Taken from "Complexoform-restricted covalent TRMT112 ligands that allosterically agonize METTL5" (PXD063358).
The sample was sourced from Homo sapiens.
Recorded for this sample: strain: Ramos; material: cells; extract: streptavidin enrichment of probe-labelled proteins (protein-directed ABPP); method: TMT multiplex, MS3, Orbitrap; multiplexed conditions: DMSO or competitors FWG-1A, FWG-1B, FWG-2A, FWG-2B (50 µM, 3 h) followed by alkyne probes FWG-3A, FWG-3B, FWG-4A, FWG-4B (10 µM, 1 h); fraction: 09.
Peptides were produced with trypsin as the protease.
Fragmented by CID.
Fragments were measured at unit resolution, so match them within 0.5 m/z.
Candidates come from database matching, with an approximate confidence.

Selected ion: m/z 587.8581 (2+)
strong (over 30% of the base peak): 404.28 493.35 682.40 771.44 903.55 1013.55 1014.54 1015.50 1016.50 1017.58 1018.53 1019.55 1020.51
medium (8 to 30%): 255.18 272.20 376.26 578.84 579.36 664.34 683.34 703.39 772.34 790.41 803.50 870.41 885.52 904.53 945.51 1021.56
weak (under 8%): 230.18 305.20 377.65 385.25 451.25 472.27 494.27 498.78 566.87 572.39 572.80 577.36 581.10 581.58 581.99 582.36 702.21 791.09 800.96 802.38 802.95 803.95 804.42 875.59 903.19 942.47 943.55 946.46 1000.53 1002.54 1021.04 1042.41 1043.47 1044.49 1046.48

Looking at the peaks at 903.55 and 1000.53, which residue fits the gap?
Between the peaks lies a gap of 96.98, matching proline (P), for which the residue mass is 97.05.

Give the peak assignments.
y2-NH3	255.18
y2	272.20
a1	376.26
b1	404.28
y4	472.27
parent-H2O++	578.84
b4	703.39
y7	771.44
y7 isotope	772.34
a6	875.59
b6-H2O	885.52
b6	903.55
b6 isotope	904.53
b7	1000.53

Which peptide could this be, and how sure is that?
1. (+304.21)-VDLATVPR | highly likely, 90%

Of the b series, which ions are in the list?
b1, b4, b6 and b7.

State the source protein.
5-cytosine rRNA methyltransferase NSUN4 (NSUN4, Q96CB9), residues 16 to 23.

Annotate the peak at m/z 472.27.
The peak at m/z 472.27 is assigned to y4, which represents the last 4 residues (TVPR), charge 1+.